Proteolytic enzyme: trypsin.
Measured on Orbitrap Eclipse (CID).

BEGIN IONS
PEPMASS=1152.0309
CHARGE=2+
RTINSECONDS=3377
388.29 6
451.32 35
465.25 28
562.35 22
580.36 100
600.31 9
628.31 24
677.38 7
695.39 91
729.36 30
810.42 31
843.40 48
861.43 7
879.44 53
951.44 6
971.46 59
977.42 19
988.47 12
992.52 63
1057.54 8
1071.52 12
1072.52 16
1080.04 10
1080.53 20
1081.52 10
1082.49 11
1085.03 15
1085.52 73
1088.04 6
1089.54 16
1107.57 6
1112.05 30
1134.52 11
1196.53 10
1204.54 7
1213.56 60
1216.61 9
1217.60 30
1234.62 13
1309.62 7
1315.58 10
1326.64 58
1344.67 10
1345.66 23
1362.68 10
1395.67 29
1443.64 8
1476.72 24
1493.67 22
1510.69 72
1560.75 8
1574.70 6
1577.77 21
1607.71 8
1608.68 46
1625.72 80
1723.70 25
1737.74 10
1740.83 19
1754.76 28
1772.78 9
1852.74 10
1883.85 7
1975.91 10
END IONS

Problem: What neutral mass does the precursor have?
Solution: Subtract 1.00728 from the m/z and multiply the result by 2: 2302.047 Da.

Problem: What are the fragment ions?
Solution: y1 (451.32), y2 (580.36), y3 (695.39), y4 (810.42), y5 (977.42), y7 (1204.54), y10 (1574.70), b1 (465.25), b2 (628.31), b3 (729.36), b4 (843.40), b5 (971.46), b7 (1213.56), b8 (1326.64), b10 (1608.68), b11 (1723.70), b12 (1852.74), y2-H2O (562.35), y3-H2O (677.38), y5-H3PO4 (879.44), y6-H3PO4 (992.52), y8-H3PO4 (1234.62), y8-NH3 (1315.58), y9-H3PO4 (1362.68), y9-NH3 (1443.64), y10-H3PO4 (1476.72), y11-H3PO4 (1577.77), y12-H3PO4 (1740.83), b6-NH3 (1082.49), b7-NH3 (1196.53), b8-NH3 (1309.62), b9-H3PO4 (1395.67), b10-H3PO4 (1510.69), b11-H3PO4 (1625.72), b12-H3PO4 (1754.76), a2 (600.31)

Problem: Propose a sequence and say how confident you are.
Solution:
1. [+304.2071]-C[+57.0215]YTNQQNLS[+79.9663]DDEK[+304.2071] | very strong, 99%

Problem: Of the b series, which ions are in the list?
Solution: b1, b2, b3, b4, b5, b7, b8, b10, b11 and b12.